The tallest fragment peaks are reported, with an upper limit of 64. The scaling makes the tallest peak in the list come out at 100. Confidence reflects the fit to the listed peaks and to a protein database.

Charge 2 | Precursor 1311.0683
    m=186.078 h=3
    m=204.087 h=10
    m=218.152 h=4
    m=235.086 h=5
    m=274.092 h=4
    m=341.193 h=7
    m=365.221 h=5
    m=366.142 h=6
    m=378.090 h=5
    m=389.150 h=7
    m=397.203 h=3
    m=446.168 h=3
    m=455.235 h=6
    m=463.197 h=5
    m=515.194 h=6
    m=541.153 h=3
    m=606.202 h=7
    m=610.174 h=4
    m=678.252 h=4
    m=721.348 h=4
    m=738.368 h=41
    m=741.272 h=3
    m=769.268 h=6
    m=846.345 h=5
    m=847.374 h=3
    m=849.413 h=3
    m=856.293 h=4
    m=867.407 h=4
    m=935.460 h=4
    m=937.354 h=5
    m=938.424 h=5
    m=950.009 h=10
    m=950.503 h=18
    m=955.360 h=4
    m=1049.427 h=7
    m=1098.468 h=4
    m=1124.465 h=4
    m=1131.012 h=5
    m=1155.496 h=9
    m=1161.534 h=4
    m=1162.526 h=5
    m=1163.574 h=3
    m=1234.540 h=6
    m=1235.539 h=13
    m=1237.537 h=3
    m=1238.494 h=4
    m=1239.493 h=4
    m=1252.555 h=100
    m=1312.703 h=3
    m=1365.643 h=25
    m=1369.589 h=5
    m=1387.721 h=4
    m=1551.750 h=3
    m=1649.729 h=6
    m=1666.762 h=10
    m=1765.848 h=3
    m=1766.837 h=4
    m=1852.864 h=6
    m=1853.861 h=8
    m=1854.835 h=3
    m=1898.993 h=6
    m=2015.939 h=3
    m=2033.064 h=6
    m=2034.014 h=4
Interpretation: DLC[Carbamidomethyl]GC[Carbamidomethyl]YSVS[Formyl]SVLPGC[Carbamidomethyl]AEPWNHGK
ID confidence: 75%
Lower-ranked matches: DLC[Carbamidomethyl]GC[Carbamidomethyl]YSVSS[Formyl]VLPGC[Carbamidomethyl]AEPWNHGK (15%)
Organism: Homo sapiens
Measured neutral mass: 2620.122 Da
Fragment assignments for the leading candidate: y3 (341.193), int C[Carbamidomethyl]GC[Carbamidomethyl] (378.090), b3 (389.150), b4 (446.168), y4 (455.235), int PGC[Carbamidomethyl]AE (515.194), int C[Carbamidomethyl]GC[Carbamidomethyl]Y (541.153), b5 (606.202), y6-NH3 (721.348), y6 (738.368), a6 (741.272), b6 (769.268), y7-H2O (849.413), b7 (856.293), y7 (867.407), b8-H2O (937.354), b8 (955.360), y9 (1098.468), y10 (1155.496), y11-H2O (1234.540), y11-NH3 (1235.539), b11-H2O (1238.494), b11-H2O isotope (1239.493), y11 (1252.555), y12 (1365.643), b12 (1369.589), y14 (1551.750), y15-NH3 (1649.729), y15 (1666.762), y16 (1765.848), y16 isotope (1766.837), y17 (1852.864), y17 isotope (1853.861), y18 (2015.939)

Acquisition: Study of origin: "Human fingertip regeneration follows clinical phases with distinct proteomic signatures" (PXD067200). The analysed material came from Homo sapiens. Conditions of this sample: material: wound fluid; clinical group: fingertip amputation wound; treatment: silicone finger cap. The protease here was trypsin. Data were collected on Q Exactive HF.